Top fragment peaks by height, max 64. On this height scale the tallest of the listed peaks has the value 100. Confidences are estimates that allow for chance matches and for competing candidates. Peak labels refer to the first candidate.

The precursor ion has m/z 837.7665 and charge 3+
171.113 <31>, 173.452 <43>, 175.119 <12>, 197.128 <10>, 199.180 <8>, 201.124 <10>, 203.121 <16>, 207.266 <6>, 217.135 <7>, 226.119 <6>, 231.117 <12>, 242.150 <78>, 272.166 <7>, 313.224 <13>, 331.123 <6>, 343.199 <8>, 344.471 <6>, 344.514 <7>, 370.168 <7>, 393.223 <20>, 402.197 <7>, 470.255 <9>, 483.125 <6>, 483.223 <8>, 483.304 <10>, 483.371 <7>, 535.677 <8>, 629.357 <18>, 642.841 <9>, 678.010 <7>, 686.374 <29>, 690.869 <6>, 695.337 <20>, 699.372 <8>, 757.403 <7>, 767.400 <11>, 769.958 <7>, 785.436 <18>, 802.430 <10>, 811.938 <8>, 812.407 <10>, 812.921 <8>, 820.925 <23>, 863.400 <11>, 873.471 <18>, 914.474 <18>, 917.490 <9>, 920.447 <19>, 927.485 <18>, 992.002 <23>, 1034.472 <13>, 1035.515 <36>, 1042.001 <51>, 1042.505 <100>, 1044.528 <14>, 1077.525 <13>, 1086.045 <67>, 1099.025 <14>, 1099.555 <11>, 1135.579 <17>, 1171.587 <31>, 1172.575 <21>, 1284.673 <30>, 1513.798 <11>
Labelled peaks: y1 +R 175.119 | y3 +FA 393.223 | y5 +HV 629.357 | y6 +G 686.374 | y7 +V 785.436 | y8 +E 914.474 | y10 +QE 1171.587 | y11 +L 1284.673 | y11 2+ 642.841 | y12 2+ +I 699.372 | y14 2+ +QD 820.925 | y16 2+ +NV 927.485 | y17 2+ +E 992.002 | y18 2+ +S 1035.515 | y19 2+ +T 1086.045 | y20 2+ +V 1135.579 | b2 +GI 171.113 | b3 +A 242.150 | y12-NH3 2+ 690.869 | y14-NH3 2+ 812.407 | y19-NH3 2+ 1077.525 | internal VT 201.124 | internal SEN 331.123
Hits:
1. GIAVTSENVQDILQEEVGHVFAR, 99%
Mods: none; Formula: C109H175N31O37; Intensity explained: 48%; Cleavages seen: 16 of 22; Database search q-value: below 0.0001; Protein's organism: Enterocloster citroniae; Measured neutral mass: 2510.278 Da

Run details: The sample: material: cell lysate; treatment: vehicle (DMSO); time: 4 h. Enzymatic digestion was performed using trypsin. Acquired on Orbitrap Fusion.